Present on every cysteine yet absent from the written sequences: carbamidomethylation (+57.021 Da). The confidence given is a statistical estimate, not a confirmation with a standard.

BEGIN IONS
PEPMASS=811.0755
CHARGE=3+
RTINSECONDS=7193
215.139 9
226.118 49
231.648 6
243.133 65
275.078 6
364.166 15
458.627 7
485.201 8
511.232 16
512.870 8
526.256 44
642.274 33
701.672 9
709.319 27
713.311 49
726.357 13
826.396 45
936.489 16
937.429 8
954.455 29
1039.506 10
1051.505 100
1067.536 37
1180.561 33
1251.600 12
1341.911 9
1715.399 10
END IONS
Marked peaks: 364.166 -> y3 | 511.232 -> y4 | 642.274 -> y5 | 713.311 -> y6 | 1051.505 -> y9 | 526.256 -> y9²⁺ | 1180.561 -> y10 | 1251.600 -> y11 | 243.133 -> b2 | 826.396 -> b8 | 954.455 -> b10 | 1067.536 -> b11 | 937.429 -> b10-NH3 | 215.139 -> a2 | 226.118 -> internal PQ | 485.201 -> internal PTDGN
Potential peptides:
1. LEVPTDGNAGLLAEPQIAMFCGK - secure
Mods: only the fixed ones
Monoisotopic mass: 2430.1923 Da
Mass error: +5.1 ppm
Explained intensity: 82%
Backbone bonds with an ion: 11 of 22
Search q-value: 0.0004
Cleavage: one end was not made by the enzyme

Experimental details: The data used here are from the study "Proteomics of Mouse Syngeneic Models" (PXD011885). The sample is from Mus musculus. Sample details: strain: 4T1; tumor type: breast cancer; extract: membrane-enriched fraction. Proteins were subjected to digestion with trypsin. Spectra were recorded on Q Exactive using HCD fragmentation.